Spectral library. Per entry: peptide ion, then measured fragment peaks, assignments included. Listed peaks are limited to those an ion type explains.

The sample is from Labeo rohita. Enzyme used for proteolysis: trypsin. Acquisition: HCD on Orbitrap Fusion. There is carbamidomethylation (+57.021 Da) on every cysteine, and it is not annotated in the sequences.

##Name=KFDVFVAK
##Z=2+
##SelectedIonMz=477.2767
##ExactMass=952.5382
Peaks
120.079 ... 580 [immonium F]; 129.101 ... 1000 [y1-H2O];
130.085 ... 357 [y1-NH3]; 147.111 ... 581 [y1];
200.138 ... 113 [y2-H2O]; 201.121 ... 93 [y2-NH3];
218.148 ... 342 [y2]; 259.141 ... 51 [b2-NH3];
317.216 ... 135 [y3]; 318.180 ... 80 [FVA internal];
362.168 ... 334 [FDV internal]; 461.235 ... 93 [DVFV internal];
468.759 ... 209 [precursor-NH3²⁺]; 490.262 ... 63 [b4];
509.238 ... 122 [FDVF internal]; 563.349 ... 253 [y5];
637.326 ... 65 [b5]; 678.375 ... 384 [y6];
807.431 ... 59 [b7]; 825.442 ... 363 [y7]
Estimated confidence: firm